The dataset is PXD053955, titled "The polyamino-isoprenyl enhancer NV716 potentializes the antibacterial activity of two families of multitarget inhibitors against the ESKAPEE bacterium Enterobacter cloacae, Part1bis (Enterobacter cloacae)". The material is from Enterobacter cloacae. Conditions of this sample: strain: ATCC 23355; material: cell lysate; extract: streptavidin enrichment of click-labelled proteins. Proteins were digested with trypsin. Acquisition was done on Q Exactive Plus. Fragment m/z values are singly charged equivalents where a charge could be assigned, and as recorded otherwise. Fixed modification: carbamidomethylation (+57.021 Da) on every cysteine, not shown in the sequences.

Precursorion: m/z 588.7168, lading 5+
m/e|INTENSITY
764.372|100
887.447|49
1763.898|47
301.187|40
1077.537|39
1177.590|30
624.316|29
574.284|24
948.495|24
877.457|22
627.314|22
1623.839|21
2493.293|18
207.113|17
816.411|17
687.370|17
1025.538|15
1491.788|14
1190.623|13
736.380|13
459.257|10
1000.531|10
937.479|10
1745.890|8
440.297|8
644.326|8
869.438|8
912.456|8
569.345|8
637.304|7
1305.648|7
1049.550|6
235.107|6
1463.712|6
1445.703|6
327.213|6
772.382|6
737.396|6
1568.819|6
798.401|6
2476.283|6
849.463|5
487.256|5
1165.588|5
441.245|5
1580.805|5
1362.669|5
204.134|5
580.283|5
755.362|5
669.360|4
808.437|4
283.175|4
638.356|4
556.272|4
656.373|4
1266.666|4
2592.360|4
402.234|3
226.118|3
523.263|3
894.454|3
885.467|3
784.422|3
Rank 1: AYIVSQGHLIAHGTPQQILEDEHVKR
Confidence: 90%
Next best: none
Calculated monoisotopic mass: 2938.5413 Da
Mass error: +2.1 ppm
Matched intensity: 12%
Bond coverage: 6 of 25
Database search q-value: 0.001
Precursor neutral mass: 2938.548 Da
Peak assignments:
m/z 207.11: a2
m/z 235.11: b2
m/z 737.40: y12-H2O^2+
m/z 912.46: y7
m/z 1025.54: y8
m/z 1491.79: y12
m/z 2476.28: y22-NH3
m/z 2493.29: y22
m/z 2592.36: y23